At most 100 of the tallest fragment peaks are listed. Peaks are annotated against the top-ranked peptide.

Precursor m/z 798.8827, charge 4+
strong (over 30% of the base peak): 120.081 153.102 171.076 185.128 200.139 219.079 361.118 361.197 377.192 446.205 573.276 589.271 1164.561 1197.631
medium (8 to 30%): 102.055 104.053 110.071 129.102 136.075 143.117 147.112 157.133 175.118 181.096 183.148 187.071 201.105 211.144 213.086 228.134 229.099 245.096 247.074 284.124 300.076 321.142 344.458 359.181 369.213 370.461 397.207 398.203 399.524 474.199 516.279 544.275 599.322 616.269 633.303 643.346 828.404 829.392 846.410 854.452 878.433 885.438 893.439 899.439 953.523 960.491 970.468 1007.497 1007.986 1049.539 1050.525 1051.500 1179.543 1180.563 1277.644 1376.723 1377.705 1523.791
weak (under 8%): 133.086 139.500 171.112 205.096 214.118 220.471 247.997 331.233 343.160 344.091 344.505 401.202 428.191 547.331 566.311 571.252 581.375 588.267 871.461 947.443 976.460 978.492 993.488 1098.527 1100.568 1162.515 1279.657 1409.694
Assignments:
ion	m/z
immonium E	102.055
immonium M	104.053
immonium H	110.071
immonium F	120.081
immonium Y	136.075
y1	175.118
a2	200.139
b2	228.134
int GEP	284.124
y2	361.197
y4	573.276
b6-NH3	616.269
b6	633.303
b8-H2O	828.404
b8-NH3	829.392
b8	846.410
y14^2	893.439
b9-NH3	976.460
b9	993.488
y16^2	1007.497
y8	1051.500
b11-NH3	1162.515
b11	1179.543
Hits:
1) NLGQGYVNFGEPMPLM[Oxidation]TYLNQHVPDWR | 75%
2) NLGQGYVNFGEPM[Oxidation]PLMTYLNQHVPDWR | 10%

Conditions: The sample: material: cell-free expression reaction (PURE system); time: 16 h at 37 °C; extract: tryptic digest. Proteins were subjected to digestion with trypsin. Tandem mass spectra were obtained on Q Exactive.